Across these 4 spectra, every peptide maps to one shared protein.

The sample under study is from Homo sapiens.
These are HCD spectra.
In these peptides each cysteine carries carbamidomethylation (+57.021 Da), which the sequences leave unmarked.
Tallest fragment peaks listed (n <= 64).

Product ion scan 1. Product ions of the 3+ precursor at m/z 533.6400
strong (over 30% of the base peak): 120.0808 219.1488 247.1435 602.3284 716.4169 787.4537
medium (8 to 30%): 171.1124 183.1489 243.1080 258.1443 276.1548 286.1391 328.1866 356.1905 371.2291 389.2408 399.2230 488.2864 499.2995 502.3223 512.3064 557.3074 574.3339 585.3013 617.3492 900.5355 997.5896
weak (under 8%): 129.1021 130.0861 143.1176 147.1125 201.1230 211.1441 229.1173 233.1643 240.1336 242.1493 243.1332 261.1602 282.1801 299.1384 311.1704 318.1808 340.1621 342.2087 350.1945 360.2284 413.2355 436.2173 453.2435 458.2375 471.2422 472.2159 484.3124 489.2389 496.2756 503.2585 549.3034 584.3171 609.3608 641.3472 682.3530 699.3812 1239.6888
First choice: VFIGANPLAVDLLEK - 90%
Peak identities:
120.0808  Imm-F
129.1021  y1-18
130.0861  y1-17
143.1176  int IG-28
147.1125  y1
171.1124  int IG
183.1489  int PL-28
201.1230  int DL-28
211.1441  int PL
219.1488  a2
229.1173  int DL
233.1643  int FI-28
242.1493  int IGA
243.1080  int GAN
243.1332  int LE
247.1435  b2
258.1443  y2-18
261.1602  int FI
276.1548  y2
282.1801  int PLA
286.1391  int AVD
318.1808  int FIG
328.1866  int VDL
340.1621  int GANP
356.1905  int IGAN
360.2284  b3
371.2291  y3-18
389.2408  y3
399.2230  int LAVD
471.2422  int DLLE
484.3124  y4-18
488.2864  b5
496.2756  int PLAVD
499.2995  y9(2+)
502.3223  y4
574.3339  a6
584.3171  b6-18
585.3013  b6-17
602.3284  b6
609.3608  int PLAVDL
617.3492  y5
682.3530  b7-17
699.3812  b7
716.4169  y6
787.4537  y7
900.5355  y8
997.5896  y9
1239.6888  y12

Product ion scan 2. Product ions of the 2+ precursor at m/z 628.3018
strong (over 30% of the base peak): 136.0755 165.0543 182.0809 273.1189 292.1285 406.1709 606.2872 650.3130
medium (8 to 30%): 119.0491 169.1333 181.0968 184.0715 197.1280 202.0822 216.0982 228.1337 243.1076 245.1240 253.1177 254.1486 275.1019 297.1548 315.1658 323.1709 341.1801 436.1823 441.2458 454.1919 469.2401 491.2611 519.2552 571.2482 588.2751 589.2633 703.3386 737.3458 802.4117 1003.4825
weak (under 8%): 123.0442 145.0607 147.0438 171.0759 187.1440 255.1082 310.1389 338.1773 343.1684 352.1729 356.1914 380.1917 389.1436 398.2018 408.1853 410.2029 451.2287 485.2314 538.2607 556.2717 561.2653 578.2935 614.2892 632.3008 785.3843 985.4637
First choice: YQNLSPVGSGAY - 99%
Peak identities:
136.0755  Imm-Y
145.0607  int GS
169.1333  int PV-28
182.0809  y1
184.0715  int GSG-18
197.1280  int PV
202.0822  int GSG
216.0982  int SGA
228.1337  int NL
243.1076  int QN
253.1177  y2
254.1486  int PVG
273.1189  int GSGA
275.1019  b2-17
292.1285  b2
297.1548  int NLS-18
310.1389  y3
315.1658  int NLS
341.1801  int SPVG
356.1914  int QNL
389.1436  b3-17
398.2018  int PVGSG
406.1709  b3
436.1823  y5-18
454.1919  y5
469.2401  int PVGSGA
491.2611  a4
519.2552  b4
578.2935  a5
588.2751  b5-18
589.2633  b5-17
606.2872  b5
632.3008  y7-18
650.3130  y7
703.3386  b6
737.3458  y8
785.3843  b7-17
802.4117  b7
985.4637  b10-18
1003.4825  b10

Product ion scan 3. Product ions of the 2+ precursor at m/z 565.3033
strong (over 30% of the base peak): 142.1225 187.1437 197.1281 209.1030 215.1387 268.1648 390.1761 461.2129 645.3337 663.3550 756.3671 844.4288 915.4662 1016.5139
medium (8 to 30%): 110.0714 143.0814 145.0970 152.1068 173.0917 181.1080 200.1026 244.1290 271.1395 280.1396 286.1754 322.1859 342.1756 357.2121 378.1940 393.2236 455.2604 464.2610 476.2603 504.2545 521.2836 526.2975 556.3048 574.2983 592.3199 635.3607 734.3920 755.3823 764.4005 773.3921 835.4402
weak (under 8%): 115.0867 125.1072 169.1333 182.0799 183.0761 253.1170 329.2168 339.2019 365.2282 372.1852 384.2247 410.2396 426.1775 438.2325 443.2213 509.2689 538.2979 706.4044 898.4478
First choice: ITAAQALAHAY - 99%
Peak identities:
110.0714  Imm-H
115.0867  int AA-28
143.0814  int AA
145.0970  int TA-28
173.0917  int TA
181.1080  int AH-28
182.0799  y1
187.1437  a2
197.1281  b2-18
200.1026  int AQ
209.1030  int AH
215.1387  b2
244.1290  int TAA
253.1170  y2
268.1648  b3-18
271.1395  int AAQ
280.1396  int AHA
286.1754  b3
322.1859  int LAH
329.2168  a4
339.2019  b4-18
342.1756  int AAQA
357.2121  b4
372.1852  int TAAQ
384.2247  int AQAL
390.1761  y3
393.2236  int ALAH
461.2129  y4
538.2979  b6-18
556.3048  b6
574.2983  y5
645.3337  y6
756.3671  y7-17
773.3921  y7
844.4288  y8
898.4478  y9-17
915.4662  y9
1016.5139  y10

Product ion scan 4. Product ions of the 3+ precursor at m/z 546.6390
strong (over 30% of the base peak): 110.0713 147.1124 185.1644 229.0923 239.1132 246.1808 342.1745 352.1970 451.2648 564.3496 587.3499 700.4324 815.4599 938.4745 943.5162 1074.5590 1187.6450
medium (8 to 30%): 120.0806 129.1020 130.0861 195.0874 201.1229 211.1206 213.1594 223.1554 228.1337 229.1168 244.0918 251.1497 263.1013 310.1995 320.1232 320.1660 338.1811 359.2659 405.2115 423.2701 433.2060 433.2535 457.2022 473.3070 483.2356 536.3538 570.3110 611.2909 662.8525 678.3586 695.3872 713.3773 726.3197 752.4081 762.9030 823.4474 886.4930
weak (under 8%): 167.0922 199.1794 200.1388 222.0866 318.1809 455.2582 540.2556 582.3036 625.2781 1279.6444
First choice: LVTHLMGADLNNIVK - 99%
Peak identities:
110.0713  Imm-H
129.1020  y1-18
130.0861  y1-17
147.1124  y1
185.1644  a2
200.1388  int LN-28
201.1229  int VT
211.1206  int TH-28
213.1594  b2
223.1554  int HL-28
228.1337  int LN
229.0923  int NN
229.1168  int DL
239.1132  int TH
244.0918  int GAD
246.1808  y2
251.1497  int HL
338.1811  int VTH
342.1745  int LNN
352.1970  int THL
359.2659  y3
423.2701  a4
433.2535  b4-18
451.2648  b4
455.2582  int LNNI
457.2022  int DLNN
473.3070  y4
483.2356  int THLM
536.3538  a5
564.3496  b5
587.3499  y5
662.8525  y12(2+)
695.3872  b6
700.4324  y6
713.3773  y13(2+)
752.4081  b7
815.4599  y7
823.4474  b8
886.4930  y8
938.4745  b9
943.5162  y9
1074.5590  y10
1187.6450  y11
1279.6444  b12

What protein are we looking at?
Mitogen-activated protein kinase 14 (MAPK14, Q16539).

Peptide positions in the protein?
YQNLSPVGSGAY (24-35), LVTHLMGADLNNIVK (104-118), VFIGANPLAVDLLEK (273-287), ITAAQALAHAY (297-307).

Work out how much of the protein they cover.
A total of 53 of 360 residues (15%).